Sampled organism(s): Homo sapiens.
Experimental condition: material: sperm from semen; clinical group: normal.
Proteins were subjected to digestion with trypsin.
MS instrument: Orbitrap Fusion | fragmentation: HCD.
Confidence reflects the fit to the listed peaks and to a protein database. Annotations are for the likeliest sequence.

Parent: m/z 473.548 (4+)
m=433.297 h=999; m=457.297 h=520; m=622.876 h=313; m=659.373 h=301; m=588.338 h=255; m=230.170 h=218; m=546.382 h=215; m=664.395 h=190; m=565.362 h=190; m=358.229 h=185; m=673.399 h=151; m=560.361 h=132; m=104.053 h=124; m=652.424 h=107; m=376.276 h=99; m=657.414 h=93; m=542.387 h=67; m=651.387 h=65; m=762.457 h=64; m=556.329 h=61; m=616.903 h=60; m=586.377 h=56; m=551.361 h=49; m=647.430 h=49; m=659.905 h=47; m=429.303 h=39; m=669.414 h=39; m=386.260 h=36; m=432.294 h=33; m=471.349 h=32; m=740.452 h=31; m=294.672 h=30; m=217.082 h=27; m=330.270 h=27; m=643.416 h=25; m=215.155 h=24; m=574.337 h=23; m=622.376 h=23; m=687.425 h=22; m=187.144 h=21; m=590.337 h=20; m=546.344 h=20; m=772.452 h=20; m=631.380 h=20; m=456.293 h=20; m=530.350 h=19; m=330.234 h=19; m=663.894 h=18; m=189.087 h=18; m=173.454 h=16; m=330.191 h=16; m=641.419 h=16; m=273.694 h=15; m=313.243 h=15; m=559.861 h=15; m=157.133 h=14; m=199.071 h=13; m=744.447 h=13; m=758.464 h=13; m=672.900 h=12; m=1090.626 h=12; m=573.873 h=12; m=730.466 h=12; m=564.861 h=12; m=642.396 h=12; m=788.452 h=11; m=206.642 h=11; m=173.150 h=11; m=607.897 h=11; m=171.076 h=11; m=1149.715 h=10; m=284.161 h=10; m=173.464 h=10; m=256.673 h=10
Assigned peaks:
- immonium M, 104.053
- int. DT-CO, 189.087
- int. DT-H2O, 199.071
- int. DT, 217.082
- tag ion, 230.170
- y3++, 273.694
- a1+, 330.234
- b1+, 358.229
- y1+, 376.276
- a2+, 429.303
- y2+, 433.297
- b2+, 457.297
- int. LK(tmt), 471.349
- int. ALK(tmt), 542.387
- y3+, 546.382
- int. K(tmt)DT-H2O, 556.329
- y6++, 560.361
- b6++, 565.362
- int. K(tmt)DT, 574.337
- int. LK(tmt)D, 586.377
- b3+, 588.338
- y7-H2O++, 607.897
- y7++, 616.903
- b7++, 622.876
- a4+, 631.380
- y8-H2O++, 643.416
- y4+, 647.430
- y8++, 652.424
- int. ALK(tmt)D, 657.414
- b4+, 659.373
- b8-H2O++, 664.395
- b8++, 673.399
- int. LK(tmt)DT, 687.425
- y5-H2O+, 744.447
- y5+, 762.457
- b5+, 772.452
Peptide call: (tmt)-QVMALK(tmt)DTIGK(tmt)
Confidence: very high
Theoretical neutral mass: 1890.1581 Da; Source protein: Outer dense fiber protein 2 (ODF2, Q5BJF6); Location: 224-234; Neutral mass: 1890.163 Da